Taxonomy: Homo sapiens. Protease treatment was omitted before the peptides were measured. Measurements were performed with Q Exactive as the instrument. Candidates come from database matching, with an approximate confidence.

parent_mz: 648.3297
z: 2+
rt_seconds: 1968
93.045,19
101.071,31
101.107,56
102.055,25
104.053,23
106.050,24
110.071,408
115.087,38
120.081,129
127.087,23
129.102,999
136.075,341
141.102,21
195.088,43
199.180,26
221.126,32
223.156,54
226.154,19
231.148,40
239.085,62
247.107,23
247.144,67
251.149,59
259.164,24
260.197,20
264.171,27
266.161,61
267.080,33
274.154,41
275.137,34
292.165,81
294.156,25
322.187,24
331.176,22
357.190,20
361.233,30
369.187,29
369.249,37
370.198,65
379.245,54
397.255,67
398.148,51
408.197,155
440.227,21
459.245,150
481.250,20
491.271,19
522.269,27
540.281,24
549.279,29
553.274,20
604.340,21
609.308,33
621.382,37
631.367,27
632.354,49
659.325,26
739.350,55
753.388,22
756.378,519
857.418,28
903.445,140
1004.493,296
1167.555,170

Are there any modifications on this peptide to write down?
None.

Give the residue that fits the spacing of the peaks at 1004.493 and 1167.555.
The gap comes to 163.062. The residue that fits is tyrosine (Y), residue mass 163.063.

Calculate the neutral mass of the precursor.
The neutral mass is 1294.645 Da, from (m/z − 1.00728) × 2.

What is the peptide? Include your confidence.
KYTFPAEHRF (prob. 0.99)

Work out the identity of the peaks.
322.187 -> y2 | 459.245 -> y3 | 659.325 -> y5 | 756.378 -> y6 | 903.445 -> y7 | 1004.493 -> y8 | 1167.555 -> y9 | 292.165 -> b2 | 540.281 -> b4 | 739.350 -> y6-NH3 | 274.154 -> b2-H2O | 275.137 -> b2-NH3 | 522.269 -> b4-H2O | 101.107 -> a1 | 264.171 -> a2 | 102.055 -> Imm-E | 110.071 -> Imm-H | 120.081 -> Imm-F | 136.075 -> Imm-Y

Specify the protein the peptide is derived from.
Guanine deaminase (GDA, Q9Y2T3), residues 105 to 114.